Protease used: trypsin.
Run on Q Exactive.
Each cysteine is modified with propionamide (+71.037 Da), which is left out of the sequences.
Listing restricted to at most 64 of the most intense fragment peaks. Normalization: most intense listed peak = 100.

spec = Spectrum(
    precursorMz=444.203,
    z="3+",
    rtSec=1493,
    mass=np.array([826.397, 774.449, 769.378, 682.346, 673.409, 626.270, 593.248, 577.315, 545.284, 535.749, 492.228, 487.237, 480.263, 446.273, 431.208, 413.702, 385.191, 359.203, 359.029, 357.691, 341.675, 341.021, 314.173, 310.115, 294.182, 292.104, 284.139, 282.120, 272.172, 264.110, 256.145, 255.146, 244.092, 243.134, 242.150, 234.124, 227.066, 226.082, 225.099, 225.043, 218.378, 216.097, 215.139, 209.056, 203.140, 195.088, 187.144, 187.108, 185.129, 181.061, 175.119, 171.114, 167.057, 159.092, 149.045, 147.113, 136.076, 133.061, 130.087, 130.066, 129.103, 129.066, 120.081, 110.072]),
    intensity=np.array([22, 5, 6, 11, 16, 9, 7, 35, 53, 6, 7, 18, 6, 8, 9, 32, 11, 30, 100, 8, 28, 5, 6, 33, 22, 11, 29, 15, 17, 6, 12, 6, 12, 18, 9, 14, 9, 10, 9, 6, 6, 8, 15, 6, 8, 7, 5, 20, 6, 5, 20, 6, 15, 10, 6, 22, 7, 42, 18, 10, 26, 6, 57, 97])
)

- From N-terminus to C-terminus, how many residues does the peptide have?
  It contains 11 residues.

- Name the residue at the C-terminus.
  R = arginine.

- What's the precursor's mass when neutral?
  The neutral mass is 1329.587 Da, from (m/z − 1.00728) × 3.

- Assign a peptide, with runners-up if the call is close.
  DQNFGSHWSPR
Probability correct: 99%

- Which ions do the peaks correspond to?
  175.119 [y1] | 272.172 [y2] | 359.203 [y3] | 545.284 [y4] | 682.346 [y5] | 341.675 [y5²⁺] | 769.378 [y6] | 385.191 [y6²⁺] | 826.397 [y7] | 413.702 [y7²⁺] | 487.237 [y8²⁺] | 244.092 [b2] | 255.146 [y2-NH3] | 535.749 [y9-NH3²⁺] | 226.082 [b2-H2O] | 227.066 [b2-NH3] | 216.097 [a2] | 225.099 [int. SH] | 264.110 [int. GSH-H2O] | 282.120 [int. GSH] | 110.072 [Imm-H] | 120.081 [Imm-F] | 159.092 [Imm-W]